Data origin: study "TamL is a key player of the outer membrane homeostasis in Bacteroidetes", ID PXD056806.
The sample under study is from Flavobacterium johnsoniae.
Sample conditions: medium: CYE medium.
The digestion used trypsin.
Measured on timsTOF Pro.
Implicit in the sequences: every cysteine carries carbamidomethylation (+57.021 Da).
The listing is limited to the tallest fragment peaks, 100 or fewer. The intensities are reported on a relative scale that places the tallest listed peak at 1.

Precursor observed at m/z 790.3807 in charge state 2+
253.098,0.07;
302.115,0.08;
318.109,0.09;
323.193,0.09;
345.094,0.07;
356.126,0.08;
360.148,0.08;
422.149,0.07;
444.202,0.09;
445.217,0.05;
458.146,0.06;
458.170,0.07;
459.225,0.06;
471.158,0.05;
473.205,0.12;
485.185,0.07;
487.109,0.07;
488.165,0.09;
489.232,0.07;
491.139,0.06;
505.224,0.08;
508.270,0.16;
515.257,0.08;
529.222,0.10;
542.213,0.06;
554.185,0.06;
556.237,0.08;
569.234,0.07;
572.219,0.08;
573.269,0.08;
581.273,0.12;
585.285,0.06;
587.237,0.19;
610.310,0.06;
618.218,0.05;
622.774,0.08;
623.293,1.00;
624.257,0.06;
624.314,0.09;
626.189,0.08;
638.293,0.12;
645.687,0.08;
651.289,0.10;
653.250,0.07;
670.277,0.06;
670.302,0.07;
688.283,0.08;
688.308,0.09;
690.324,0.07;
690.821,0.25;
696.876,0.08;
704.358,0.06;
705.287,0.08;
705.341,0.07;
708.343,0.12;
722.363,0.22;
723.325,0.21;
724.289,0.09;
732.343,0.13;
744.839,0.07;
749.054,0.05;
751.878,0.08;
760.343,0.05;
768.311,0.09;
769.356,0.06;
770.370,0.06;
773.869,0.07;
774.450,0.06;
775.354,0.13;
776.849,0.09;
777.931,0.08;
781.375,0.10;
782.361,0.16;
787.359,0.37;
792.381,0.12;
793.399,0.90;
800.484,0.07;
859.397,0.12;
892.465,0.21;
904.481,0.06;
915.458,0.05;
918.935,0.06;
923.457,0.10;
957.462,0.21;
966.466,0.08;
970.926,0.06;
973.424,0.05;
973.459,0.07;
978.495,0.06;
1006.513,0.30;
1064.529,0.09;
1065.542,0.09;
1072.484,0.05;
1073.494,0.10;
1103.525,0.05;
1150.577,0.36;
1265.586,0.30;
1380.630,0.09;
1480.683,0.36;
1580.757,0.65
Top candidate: VTNDSGNVAVDWFR
Match confidence: 99%
Next best: n/a
Chemical formula: C69H102N20O23 | Mass error: +2.6 ppm | Intensity explained: 42% | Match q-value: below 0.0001 | From protein: Beta-xylosidase (SAMN05444388_1074, A0A1M5QFW5) | Position in protein: 516-529 | Organism: Flavobacterium johnsoniae | Precursor neutral mass: 1578.747 Da | Order not shown by the fragments: S5-G6, W12-R14
Peak labels: y3 at 508.270; y4 at 623.293; y5 at 722.363; y6 at 793.399; y7 at 892.465; y8 at 1006.513; y10 at 1150.577; y11 at 1265.586; y12++ at 690.324; y13 at 1480.683; b7 at 688.283; b8 at 787.359; b10 at 957.462; b11 at 1072.484; y5-H2O at 704.358; y5-NH3 at 705.341; y13-NH3++ at 732.343; b6-H2O at 556.237; b7-H2O at 670.277; b8-H2O at 769.356; precursor-H2O++ at 781.375; int. DW at 302.115